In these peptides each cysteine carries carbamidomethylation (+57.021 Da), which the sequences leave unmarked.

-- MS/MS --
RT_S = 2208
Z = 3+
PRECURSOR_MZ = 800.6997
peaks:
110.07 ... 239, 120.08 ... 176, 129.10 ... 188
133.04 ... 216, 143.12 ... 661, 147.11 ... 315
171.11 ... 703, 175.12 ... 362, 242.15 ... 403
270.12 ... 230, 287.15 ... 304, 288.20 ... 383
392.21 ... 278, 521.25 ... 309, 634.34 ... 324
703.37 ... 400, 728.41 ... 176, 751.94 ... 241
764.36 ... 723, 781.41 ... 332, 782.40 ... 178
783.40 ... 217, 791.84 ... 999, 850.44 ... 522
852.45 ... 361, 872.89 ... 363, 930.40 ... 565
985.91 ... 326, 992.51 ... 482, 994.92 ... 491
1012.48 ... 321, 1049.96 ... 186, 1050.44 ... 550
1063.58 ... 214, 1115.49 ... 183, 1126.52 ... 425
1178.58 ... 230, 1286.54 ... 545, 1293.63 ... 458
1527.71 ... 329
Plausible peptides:
  AVLQEN[Deamidated]GCPHDDNVFSQAELR [99%]
Theoretical neutral mass: 2399.0812 Da
Matched intensity: 52%
Bonds covered: 10 of 20
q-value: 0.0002
Observed mass: 2399.077 Da
Order taken from the database: A1-V2, L3-Q4, G7-C8, P9-D11, D12-V14, S16-E19
Peak labels:
m/z 110.07: imm H
m/z 120.08: imm F
m/z 133.04: imm C(cam)
m/z 143.12: a2
m/z 171.11: b2
m/z 175.12: y1
m/z 242.15: int(LQ)
m/z 288.20: y2
m/z 703.37: y6
m/z 764.36: y13^2+
m/z 850.44: y7
m/z 872.89: y15^2+
m/z 930.40: y16^2+
m/z 985.91: y17-H2O^2+
m/z 994.92: y17^2+
m/z 1050.44: y18-NH3^2+
m/z 1115.49: y19^2+
m/z 1178.58: y10
m/z 1527.71: y13

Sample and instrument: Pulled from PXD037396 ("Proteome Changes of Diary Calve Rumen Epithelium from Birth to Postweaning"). The specimen is from Bos taurus. The sample: strain: Holstein; material: rumen epithelium. Digestion enzyme: trypsin. Instrument used: Q Exactive HF. Fragmentation used: HCD.